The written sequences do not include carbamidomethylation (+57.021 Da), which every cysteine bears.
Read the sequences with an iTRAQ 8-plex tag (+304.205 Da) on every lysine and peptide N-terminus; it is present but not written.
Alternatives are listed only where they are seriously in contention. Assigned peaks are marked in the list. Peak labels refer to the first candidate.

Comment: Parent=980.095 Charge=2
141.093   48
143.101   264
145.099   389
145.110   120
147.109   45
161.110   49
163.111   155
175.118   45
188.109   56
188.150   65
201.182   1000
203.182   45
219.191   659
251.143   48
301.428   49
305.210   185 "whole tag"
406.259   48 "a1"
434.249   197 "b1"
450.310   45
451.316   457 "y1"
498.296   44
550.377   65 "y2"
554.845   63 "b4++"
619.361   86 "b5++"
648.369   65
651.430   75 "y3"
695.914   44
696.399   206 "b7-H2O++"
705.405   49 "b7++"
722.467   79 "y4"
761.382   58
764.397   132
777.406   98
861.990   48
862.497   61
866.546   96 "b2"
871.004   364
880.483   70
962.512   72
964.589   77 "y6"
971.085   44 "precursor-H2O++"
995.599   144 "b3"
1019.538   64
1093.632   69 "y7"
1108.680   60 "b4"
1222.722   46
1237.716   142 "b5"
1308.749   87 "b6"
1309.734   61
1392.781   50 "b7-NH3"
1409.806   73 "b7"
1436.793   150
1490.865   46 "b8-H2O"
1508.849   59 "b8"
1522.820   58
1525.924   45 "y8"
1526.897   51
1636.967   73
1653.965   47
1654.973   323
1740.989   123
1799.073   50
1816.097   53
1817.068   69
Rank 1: EKELEATVK [99%]
Calculated mass: 1958.1816 Da
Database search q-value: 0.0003
From protein: Flotillin-1 (C7M84_011035, A0A3R7PLU5)
Position in protein: 302-310
Protein's organism: Penaeus vannamei

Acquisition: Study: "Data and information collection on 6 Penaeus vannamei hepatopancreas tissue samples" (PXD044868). This one is from Penaeus vannamei. Experimental condition: material: hepatopancreas; treatment: white spot syndrome virus infection; time: 12 h post infection. Proteins were subjected to digestion with trypsin. The instrument in this experiment was Q Exactive HF.